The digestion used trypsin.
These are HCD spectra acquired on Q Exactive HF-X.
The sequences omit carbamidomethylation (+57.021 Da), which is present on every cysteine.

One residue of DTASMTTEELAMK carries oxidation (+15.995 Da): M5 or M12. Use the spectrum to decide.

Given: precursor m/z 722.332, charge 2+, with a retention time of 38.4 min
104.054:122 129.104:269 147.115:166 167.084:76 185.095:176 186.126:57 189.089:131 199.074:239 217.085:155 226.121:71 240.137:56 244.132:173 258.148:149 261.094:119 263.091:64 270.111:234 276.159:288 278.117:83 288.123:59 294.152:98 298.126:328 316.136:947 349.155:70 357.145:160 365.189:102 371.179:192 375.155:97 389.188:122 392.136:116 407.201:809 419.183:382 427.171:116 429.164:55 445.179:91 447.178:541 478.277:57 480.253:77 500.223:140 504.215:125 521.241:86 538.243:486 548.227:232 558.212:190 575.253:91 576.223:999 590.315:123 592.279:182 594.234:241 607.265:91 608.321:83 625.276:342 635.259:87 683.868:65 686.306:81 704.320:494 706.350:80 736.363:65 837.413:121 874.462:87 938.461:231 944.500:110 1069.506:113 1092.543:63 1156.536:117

The evidence from y3 at 365.189, y7 at 837.413 and y8 at 938.461 fits M12 and not M5. Position of the modification: M12. Written out: DTASMTTEELAM(ox)K.

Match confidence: 99%
What each peak is:
| m/z | ion |
|---|---|
| 129.104 | y1-H2O |
| 199.074 | b2-H2O |
| 270.111 | b3-H2O |
| 938.461 | y8 |
| 147.115 | y1 |
| 357.145 | b4-H2O |
| 217.085 | b2 |
| 189.089 | a2 |
| 104.054 | imm. M |
| 837.413 | y7 |
| 1156.536 | y10 |
| 1069.506 | y9 |
| 365.189 | y3 |
| 294.152 | y2 |
| 375.155 | b4 |
| 874.462 | y8-CH4SO |
| 736.363 | y6 |
| 1092.543 | y10-CH4SO |
| 288.123 | b3 |
| 478.277 | y4 |